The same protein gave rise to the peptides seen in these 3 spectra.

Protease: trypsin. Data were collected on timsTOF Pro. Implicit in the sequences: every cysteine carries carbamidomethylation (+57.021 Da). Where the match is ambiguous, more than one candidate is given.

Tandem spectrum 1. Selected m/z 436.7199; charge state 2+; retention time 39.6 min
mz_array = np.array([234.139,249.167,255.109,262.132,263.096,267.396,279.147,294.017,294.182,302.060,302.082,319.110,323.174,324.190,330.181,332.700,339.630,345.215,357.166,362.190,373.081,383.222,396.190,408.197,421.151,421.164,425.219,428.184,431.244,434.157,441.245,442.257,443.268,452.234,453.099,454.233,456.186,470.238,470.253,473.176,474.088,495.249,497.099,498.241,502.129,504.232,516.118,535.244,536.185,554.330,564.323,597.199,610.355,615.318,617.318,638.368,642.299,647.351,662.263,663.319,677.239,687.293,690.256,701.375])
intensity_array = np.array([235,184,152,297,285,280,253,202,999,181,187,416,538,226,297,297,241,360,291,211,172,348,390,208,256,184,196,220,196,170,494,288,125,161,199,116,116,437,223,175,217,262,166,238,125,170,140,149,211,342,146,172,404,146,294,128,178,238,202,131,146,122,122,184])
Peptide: GNM[+15.9949]LFFK, 98%
Assigned peaks: 294.182: y2 | 441.245: y3 | 319.110: b3 | 554.330: y4 | 302.082: b3-17 | 701.375: y5 | 255.109: b3-64

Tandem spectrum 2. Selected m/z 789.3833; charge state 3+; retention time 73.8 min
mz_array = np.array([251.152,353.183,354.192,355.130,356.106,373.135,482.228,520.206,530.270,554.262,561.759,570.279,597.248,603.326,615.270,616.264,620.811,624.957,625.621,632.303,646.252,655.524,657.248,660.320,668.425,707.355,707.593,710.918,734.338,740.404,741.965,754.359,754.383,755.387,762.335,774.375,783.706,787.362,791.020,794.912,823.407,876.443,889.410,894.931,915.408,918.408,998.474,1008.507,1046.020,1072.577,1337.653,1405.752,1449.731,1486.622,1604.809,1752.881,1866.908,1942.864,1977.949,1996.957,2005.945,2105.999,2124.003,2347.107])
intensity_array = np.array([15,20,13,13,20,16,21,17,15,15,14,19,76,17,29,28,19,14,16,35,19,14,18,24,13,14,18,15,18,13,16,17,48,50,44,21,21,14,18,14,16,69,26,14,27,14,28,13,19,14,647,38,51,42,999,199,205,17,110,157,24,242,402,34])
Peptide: EIQEDFPGIPTHLDAAVECPK, 99%
Assigned peaks: 1604.809: y15 | 1337.653: y12 | 2124.003: y19 | 2105.999: y19-18 | 1866.908: y17 | 1977.949: y18-18 | 597.248: b5-18 | 876.443: y16^2+ | 754.383: y14^2+ | 762.335: b6 | 632.303: y5 | 615.270: b5 | 998.474: y18^2+ | 889.410: y8 | 660.320: y12-18^2+ | 774.375: y7 | 783.706: prec-17^3+ | 482.228: b4-18 | 353.183: b3-18 | 570.279: y10^2+ | 620.811: y11^2+ | 734.338: a6 | 603.326: int. PGIPTH | 520.206: int. QEDF | 373.135: int. QED | 251.152: int. HL | 561.759: y10-17^2+

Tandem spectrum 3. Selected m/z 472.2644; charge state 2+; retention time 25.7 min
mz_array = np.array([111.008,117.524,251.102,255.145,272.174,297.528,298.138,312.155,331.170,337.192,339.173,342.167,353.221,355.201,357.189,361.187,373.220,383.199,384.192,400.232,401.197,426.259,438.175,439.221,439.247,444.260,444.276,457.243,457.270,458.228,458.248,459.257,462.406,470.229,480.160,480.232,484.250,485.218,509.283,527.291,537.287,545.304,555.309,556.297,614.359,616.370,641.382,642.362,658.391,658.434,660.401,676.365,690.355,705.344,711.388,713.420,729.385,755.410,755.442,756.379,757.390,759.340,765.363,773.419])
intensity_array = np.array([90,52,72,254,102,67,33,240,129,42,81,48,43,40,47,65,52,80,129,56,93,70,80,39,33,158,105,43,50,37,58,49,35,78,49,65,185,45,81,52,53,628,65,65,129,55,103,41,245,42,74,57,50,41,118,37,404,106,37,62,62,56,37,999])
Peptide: AVDLTATPR, 99%
Assigned peaks: 773.419: y7 | 545.304: y5 | 255.145: y2-17 | 658.391: y6 | 444.260: y4 | 755.410: y7-18 | 272.174: y2 | 756.379: y7-17 | 373.220: y3 | 527.291: y5-18

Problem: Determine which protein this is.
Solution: Hemopexin (hpxb, A0A8D0ARE1, Sander lucioperca).

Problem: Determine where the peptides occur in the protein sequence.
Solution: GNMLFFK (67-73), EIQEDFPGIPTHLDAAVECPK (145-165), AVDLTATPR (378-386).

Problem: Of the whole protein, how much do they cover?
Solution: Coverage 8% (37/447 residues).